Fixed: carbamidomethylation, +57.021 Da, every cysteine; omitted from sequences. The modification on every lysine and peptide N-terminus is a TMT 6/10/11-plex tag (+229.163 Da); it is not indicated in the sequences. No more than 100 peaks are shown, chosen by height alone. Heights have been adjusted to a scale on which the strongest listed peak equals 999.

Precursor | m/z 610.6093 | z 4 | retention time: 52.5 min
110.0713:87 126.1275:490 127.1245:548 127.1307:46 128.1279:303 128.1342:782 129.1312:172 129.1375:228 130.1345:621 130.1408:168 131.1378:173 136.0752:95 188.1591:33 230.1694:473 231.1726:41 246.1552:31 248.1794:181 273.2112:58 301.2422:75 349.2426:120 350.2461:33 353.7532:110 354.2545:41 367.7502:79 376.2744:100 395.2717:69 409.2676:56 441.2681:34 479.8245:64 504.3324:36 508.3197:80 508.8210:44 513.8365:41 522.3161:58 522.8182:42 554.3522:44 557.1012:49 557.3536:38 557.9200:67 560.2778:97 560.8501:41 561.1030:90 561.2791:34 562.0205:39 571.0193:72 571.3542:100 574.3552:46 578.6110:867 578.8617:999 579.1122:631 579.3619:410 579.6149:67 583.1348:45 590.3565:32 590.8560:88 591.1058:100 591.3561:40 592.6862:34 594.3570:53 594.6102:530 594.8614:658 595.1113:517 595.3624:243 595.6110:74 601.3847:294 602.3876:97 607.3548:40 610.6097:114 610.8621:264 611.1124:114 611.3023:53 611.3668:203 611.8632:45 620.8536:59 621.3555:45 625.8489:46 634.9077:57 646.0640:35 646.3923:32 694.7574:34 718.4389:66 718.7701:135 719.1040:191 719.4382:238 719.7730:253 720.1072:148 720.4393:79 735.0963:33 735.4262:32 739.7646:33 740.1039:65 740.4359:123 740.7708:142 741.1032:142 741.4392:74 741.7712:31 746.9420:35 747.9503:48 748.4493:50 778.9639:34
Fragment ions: reporter 126.1275, reporter 127.1245, reporter 127.1307, reporter 128.1279, reporter 128.1342, reporter 129.1312, reporter 129.1375, reporter 130.1345, reporter 130.1408, reporter 131.1378, whole tag 230.1694, whole tag 13C 231.1726, a1 349.2426, a1 13C 350.2461, b2++ 367.7502, y1 376.2744, b3++ 441.2681, y4++ 479.8245, y2 504.3324, prec-CH4SO++++ 594.6102, prec-CH4SO++++ 13C 594.8614, prec-CH4SO++++ 13C2 595.1113, prec-CH4SO++++ 13C3 595.3624, y3 601.3847, y3 13C 602.3876, prec++++ 610.6097, prec++++ 13C 610.8621, prec++++ 13C2 611.1124, prec++++ 13C3 611.3668
Ranked matches:
#1 FKM[Oxidation]PEM[Oxidation]NIKPQK [90%]
Mods: oxidation on M3 and oxidation on M6 | Error: -4.9 ppm | Explained intensity: 50% | Backbone bonds with an ion: 6 of 11 | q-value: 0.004 | Source protein: AHNAK nucleoprotein (Ahnak, E9Q616) | Protein's organism: Mus musculus | Observed mass: 2438.408 Da | Order not shown by the fragments: F1-K2, P4-I8

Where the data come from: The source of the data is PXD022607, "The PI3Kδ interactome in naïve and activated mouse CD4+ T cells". This one is from Mus musculus. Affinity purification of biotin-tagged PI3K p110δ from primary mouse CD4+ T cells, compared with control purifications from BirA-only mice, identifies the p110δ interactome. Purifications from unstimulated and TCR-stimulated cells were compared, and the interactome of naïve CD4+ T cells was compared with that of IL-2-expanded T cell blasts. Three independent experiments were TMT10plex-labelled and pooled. Streptavidin pull-down of p110δ-AviTag or control from lysates; in-gel trypsin digestion; TMT10plex labelling; high-pH reversed-phase fractionation; nLC-MS/MS on Q Exactive Plus with HCD. Sample conditions: material: CD4+ T cell blasts; extract: streptavidin affinity purification; mixed: p110δ-AviTag vs control pull-down, unstimulated vs TCR-stimulated. Proteolytic enzyme: trypsin. How were the spectra acquired? On Q Exactive Plus, using HCD.